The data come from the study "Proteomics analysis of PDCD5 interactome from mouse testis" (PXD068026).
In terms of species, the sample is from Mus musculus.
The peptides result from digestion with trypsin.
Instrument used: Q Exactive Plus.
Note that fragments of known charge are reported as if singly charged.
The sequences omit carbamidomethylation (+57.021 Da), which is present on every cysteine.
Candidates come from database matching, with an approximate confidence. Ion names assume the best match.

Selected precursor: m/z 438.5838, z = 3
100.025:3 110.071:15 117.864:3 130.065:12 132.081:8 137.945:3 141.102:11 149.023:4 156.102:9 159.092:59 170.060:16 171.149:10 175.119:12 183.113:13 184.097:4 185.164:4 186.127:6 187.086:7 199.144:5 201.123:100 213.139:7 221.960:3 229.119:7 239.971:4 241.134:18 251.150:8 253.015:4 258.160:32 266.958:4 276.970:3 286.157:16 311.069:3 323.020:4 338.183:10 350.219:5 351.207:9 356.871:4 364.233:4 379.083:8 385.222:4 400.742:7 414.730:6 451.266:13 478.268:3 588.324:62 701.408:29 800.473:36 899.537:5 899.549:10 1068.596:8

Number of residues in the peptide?
10 amino acid residues.

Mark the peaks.
m/z 110.071: imm H
m/z 159.092: imm W
m/z 171.149: internal VV-CO
m/z 175.119: y1+
m/z 199.144: internal VV
m/z 201.123: a2+
m/z 229.119: b2+
m/z 251.150: internal IH
m/z 286.157: y4-NH3++
m/z 338.183: y2+
m/z 350.219: internal VIH
m/z 351.207: y5++
m/z 364.233: internal IHL
m/z 385.222: internal WVV
m/z 400.742: y6++
m/z 451.266: y3+
m/z 588.324: y4+
m/z 701.408: y5+
m/z 800.473: y6+
m/z 899.549: y7+
m/z 1068.596: y8-NH3+

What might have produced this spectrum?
{"DLWVVIHLYR": "99%"}

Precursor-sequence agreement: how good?
We calculate m/z 438.5837, so the error is +0.3 ppm.

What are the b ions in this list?
b2.

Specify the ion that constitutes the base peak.
The signal at m/z 201.123 corresponds to a2+, namely the first 2 residues (DL), charge 1+, minus CO.